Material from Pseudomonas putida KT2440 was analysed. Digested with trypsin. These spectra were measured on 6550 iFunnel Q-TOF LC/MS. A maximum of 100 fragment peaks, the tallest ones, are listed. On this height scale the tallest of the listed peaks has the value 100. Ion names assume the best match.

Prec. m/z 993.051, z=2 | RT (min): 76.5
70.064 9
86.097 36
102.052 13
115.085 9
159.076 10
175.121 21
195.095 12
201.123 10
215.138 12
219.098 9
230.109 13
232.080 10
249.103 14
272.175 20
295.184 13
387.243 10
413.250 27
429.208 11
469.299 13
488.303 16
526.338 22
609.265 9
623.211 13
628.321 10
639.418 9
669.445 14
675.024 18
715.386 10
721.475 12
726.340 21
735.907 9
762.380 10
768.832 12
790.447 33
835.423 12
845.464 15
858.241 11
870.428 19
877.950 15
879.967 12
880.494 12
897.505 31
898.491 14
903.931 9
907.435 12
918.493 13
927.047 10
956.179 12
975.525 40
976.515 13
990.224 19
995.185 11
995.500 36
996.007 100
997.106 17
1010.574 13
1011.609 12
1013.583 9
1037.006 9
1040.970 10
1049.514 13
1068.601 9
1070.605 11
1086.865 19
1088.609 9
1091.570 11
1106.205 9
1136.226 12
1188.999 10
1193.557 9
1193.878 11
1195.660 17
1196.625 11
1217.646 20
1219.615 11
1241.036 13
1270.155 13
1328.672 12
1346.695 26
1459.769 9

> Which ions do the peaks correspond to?
y1 at 175.12, y6 at 790.45, y7 at 918.49, y8 at 975.53, y9 at 1088.61, y10 at 1217.65, y11 at 1346.70, y12 at 1459.77, y14++ at 879.97, b3 at 413.25, b4 at 526.34, b5 at 639.42, b7 at 897.51, b8 at 1010.57, b10 at 1195.66, y9-H2O at 1070.61, y11-H2O at 1328.67, immonium P at 70.06, immonium L/I at 86.10

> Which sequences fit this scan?
* ILWLLEEIGQPYEIIR: firm

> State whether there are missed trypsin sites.
Missed sites: 0.